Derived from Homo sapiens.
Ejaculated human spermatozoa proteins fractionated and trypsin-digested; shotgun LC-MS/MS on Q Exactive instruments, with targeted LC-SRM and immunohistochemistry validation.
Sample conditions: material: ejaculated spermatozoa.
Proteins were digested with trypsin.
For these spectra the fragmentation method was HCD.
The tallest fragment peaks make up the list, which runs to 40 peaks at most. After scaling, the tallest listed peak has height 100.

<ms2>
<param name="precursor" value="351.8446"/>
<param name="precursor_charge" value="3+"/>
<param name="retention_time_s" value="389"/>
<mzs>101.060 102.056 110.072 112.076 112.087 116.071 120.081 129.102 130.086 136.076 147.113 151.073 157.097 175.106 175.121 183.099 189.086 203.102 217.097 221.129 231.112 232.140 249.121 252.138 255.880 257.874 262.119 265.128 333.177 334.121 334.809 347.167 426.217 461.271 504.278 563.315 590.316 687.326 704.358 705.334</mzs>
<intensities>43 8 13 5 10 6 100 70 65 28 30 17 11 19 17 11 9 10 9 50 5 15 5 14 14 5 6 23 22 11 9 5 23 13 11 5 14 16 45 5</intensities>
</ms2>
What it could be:
1) TTFNEKGEK (almost certain, 99%)
PTMs: none
Formula: C45H72N12O17
Monoisotopic mass: 1052.5138 Da
Matched intensity: 63%
From protein: Cylicin-1 (CYLC1, P35663)
Residues: 586-594
Neutral mass: 1052.512 Da
Residues the ladder does not order: G7-E8
Assignments:
* 102.056 = Imm-E
* 120.081 = Imm-F
* 129.102 = y1-H2O
* 130.086 = y1-NH3
* 147.113 = y1
* 175.106 = a2
* 203.102 = b2
* 221.129 = int(TF-CO)
* 231.112 = int(TF-H2O)
* 249.121 = int(TF)
* 262.119 = int(FN)
* 333.177 = y3
* 426.217 = y7++
* 461.271 = y4
* 590.316 = y5
* 687.326 = y6-NH3
* 704.358 = y6